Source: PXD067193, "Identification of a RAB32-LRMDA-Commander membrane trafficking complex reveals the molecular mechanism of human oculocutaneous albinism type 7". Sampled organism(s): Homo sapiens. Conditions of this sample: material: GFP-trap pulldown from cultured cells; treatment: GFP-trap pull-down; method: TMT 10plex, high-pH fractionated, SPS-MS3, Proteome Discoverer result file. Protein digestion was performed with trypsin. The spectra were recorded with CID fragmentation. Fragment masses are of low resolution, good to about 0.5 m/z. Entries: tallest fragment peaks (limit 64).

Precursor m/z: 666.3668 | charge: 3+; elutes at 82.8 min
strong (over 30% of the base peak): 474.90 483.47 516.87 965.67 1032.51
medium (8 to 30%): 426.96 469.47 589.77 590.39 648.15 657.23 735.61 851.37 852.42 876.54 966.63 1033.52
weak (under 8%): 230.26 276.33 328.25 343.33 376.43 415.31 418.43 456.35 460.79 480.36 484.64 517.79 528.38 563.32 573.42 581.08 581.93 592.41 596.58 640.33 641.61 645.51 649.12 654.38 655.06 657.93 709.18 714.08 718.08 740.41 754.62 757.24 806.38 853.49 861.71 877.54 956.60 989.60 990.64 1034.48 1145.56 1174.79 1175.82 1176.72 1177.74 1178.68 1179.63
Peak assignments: y2 (276.33); b2 (415.31); b6²⁺ (426.96); b7²⁺ (483.47); y10²⁺ (516.87); b3 (528.38); y5 (563.32); y11²⁺ (573.42); b9²⁺ (596.58); b12²⁺ (718.08); y14²⁺ (735.61); y8 (806.38); b15²⁺ (861.71); b7 (965.67); b7 isotope (966.63); y10 (1032.51); y10 isotope (1033.52); y11 (1145.56)
Proposed peptide: GK[TMT6plex]IPNLLPEGSVDGDTR
P(correct): 0.85
Lower-ranked matches: anything else [0.15]
Formula: C83[13C]4H146N23[15N]O29
Theoretical neutral mass: 1996.0792 Da
Precursor error: -0.3 ppm
Backbone bonds with an ion: 7 of 16
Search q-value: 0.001
From protein: Plasminogen activator inhibitor 2 (SERPINB2, P05120)
Protein's organism: Homo sapiens
Measured neutral mass: 1996.079 Da
Order not shown by the fragments: G1-K2, P4-L6, P8-E9, G10-V12, D13-D15, T16-R17